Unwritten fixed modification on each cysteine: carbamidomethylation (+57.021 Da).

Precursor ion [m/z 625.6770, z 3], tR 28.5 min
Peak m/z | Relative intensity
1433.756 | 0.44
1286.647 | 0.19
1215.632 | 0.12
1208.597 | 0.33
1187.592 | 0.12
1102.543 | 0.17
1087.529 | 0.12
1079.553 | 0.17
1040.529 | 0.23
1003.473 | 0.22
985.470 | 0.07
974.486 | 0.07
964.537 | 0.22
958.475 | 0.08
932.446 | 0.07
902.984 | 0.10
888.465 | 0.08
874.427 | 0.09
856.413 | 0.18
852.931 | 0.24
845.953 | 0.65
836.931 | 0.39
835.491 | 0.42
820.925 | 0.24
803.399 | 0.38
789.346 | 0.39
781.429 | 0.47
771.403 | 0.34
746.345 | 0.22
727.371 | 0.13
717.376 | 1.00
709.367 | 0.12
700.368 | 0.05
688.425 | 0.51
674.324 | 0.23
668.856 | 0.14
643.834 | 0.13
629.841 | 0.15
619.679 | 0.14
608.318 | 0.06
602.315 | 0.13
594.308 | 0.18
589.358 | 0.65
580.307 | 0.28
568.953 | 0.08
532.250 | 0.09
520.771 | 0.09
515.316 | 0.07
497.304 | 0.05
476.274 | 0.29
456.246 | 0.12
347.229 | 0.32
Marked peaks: y3+ +LSK (347.229), y4+ +E (476.274), y5+ +L (589.358), y6+ +V (688.425), y7+ +F (835.491), y8+ +E (964.537), y9+ +D (1079.553), y10+ +E (1208.597), y11++ +K (668.856), y12+ +P (1433.756), y12++ (717.376), y13++ +K (781.429), y14++ +E (845.953), b8++ (456.246), b9+ +E (1040.529), b9++ (520.771), b10+ +F (1187.592), b10++ (594.308), b11+ +V (1286.647), b11++ (643.834), b12++ +L (700.368), y14-H2O++ (836.931), p-H2O+++ (619.679)
Best hit: ALEKPKEDEFVLELSK
Assignment confidence: confident
Modifications: none; Calculated monoisotopic mass: 1874.0037 Da; Precursor error: +2.9 ppm; Share of listed intensity explained: 61%; Cleavages seen: 12 of 15; Residues the ladder does not order: A1-L2, L14-K16

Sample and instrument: The sample comes from Arabidopsis thaliana. Experimental condition: material: rosette leaf, StrepTactin affinity eluate. Enzyme used for proteolysis: trypsin. The measurements were made on Q Exactive.